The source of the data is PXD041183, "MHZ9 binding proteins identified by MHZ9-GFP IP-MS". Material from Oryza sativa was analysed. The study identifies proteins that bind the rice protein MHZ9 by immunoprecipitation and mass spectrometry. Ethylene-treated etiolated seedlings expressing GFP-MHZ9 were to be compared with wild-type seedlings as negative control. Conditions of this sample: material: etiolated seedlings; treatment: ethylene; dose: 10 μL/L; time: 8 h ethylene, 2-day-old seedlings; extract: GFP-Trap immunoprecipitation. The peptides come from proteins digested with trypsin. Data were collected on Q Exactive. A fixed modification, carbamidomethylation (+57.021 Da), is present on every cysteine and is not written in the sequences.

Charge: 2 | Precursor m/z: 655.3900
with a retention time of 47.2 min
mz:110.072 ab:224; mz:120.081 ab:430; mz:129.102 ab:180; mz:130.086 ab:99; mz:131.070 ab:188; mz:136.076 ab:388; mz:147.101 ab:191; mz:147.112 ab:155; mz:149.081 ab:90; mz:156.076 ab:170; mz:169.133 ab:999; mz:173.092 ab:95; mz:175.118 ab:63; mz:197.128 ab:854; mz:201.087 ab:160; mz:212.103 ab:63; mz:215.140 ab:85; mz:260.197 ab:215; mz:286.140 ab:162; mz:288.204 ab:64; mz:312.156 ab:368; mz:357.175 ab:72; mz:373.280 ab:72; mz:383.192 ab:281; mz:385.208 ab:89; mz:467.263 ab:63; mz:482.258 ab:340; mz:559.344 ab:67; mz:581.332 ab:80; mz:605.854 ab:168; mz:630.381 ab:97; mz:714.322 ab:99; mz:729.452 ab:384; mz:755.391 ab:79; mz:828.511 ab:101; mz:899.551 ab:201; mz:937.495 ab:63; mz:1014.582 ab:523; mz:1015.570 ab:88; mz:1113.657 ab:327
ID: VPVDAVVAADIIK 99%
Mods: none | Formula: C60H104N14O18 | Theoretical neutral mass: 1308.7653 Da | Precursor mass error: +0.1 ppm | Explained intensity: 70% | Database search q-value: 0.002 | Protein match: L-dopachrome isomerase (Os06g0699500, Q0D9T7) | Protein positions: 10-22 | Species: Oryza sativa | Neutral mass: 1308.765 Da
Peak labels: y1 = 147.112; y2 = 260.197; y3 = 373.280; y5 = 559.344; y6 = 630.381; y7 = 729.452; y8 = 828.511; y9 = 899.551; y10 = 1014.582; y11 = 1113.657; y12++ = 605.854; b2 = 197.128; b5 = 482.258; b6 = 581.332; b10 = 937.495; y1-H2O = 129.102; y1-NH3 = 130.086; a2 = 169.133; internal VDA = 286.140; internal PVD = 312.156; internal VAAD = 357.175; internal PVDA = 383.192; internal VDAV = 385.208